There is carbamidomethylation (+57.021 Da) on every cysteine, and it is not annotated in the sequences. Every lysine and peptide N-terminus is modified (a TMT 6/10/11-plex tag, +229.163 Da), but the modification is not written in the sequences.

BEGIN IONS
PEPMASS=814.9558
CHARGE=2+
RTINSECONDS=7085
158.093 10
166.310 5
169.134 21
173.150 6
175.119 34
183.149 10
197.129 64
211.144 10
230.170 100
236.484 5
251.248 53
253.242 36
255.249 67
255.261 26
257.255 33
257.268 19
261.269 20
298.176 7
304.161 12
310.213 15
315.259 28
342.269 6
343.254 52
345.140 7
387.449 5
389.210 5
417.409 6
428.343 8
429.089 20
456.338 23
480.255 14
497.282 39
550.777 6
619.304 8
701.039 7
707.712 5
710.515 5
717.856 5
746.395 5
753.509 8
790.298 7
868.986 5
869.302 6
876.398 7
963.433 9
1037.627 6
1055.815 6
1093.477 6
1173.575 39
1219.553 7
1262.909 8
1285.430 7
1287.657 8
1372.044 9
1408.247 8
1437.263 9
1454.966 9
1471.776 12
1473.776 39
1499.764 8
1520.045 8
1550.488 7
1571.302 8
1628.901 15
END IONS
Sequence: LLPLSQESVEER (confidence 99%)
Formula: C68[13C]4H122N17[15N]O24
Explained intensity: 34%
Bond coverage: 7 of 11
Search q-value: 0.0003
Precursor neutral mass: 1627.897 Da
Residues the ladder does not order: P3-L4, Q6-E7, S8-E10
Marked peaks:
158.093	y1-NH3
175.119	y1
230.170	intact tag
298.176	internal PLS
304.161	y2
315.259	a1
343.254	b1
345.140	internal SQE
428.343	a2
456.338	b2
619.304	y5
753.509	b5
876.398	y7
963.433	y8
1173.575	y10
1628.901	p

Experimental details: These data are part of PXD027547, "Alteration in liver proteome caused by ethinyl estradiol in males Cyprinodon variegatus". This one is from Cyprinodon variegatus. Sample details: run type: fraction series; material: liver; sex: male; TMT mix: 5 ethinyl estradiol 100 ng/L pools and 5 solvent control (DMSO) pools; time: 7 days exposure. For digestion, trypsin was used. Instrument of acquisition: LTQ Orbitrap Elite.